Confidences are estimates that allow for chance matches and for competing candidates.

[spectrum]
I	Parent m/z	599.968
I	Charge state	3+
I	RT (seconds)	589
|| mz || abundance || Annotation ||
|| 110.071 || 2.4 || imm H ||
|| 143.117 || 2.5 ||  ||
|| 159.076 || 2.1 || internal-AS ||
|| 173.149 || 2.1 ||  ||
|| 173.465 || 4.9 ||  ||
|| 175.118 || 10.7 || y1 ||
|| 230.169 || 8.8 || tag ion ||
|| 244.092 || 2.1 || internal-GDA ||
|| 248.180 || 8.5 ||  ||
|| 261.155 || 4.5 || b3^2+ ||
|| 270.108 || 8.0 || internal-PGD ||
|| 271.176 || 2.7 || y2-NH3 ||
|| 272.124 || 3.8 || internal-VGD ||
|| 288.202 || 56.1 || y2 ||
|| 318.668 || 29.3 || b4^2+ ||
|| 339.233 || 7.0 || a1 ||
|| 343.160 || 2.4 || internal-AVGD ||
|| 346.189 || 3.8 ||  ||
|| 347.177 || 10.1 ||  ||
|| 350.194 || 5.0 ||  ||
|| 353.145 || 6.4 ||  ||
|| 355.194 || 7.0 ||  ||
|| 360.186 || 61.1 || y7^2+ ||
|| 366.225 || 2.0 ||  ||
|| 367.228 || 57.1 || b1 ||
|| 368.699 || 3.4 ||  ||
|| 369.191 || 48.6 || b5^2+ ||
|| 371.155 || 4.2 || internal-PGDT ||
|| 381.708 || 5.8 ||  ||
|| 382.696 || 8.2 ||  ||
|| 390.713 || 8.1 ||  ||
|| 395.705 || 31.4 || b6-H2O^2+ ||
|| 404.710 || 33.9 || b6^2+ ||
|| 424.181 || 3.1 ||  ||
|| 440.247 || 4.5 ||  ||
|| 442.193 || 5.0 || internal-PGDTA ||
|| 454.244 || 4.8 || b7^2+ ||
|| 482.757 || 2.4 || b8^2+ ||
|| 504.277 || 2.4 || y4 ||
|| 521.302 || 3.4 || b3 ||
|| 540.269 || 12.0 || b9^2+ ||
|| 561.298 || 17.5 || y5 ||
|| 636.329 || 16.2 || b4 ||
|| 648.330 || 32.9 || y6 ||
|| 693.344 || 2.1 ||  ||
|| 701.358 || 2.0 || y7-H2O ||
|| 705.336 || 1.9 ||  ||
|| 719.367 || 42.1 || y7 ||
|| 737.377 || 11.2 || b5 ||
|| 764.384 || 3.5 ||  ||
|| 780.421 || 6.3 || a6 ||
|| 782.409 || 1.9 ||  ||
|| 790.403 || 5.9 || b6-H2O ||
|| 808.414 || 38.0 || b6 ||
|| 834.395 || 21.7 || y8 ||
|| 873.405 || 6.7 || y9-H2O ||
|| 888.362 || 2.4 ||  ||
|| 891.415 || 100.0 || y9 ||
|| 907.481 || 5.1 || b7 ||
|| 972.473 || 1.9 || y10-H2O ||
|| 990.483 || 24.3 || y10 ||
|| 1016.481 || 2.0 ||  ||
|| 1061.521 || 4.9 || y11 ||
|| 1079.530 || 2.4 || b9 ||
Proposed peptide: [TMT6plex]-HPGDTAVGDASGTDIR
Chance of being right: 99%
Monoisotopic mass: 1796.8856 Da
Taxon: Chaetomium thermophilum
Order not shown by the fragments: P2-G3, T13-D14

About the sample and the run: The material is from Thermochaetoides thermophila. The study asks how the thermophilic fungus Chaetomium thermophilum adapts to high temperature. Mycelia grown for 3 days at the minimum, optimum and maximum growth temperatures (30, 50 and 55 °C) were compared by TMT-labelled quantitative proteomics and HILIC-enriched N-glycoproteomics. Proteins were proteolysed with trypsin. Fragmentation: HCD; instrument: Q Exactive Plus.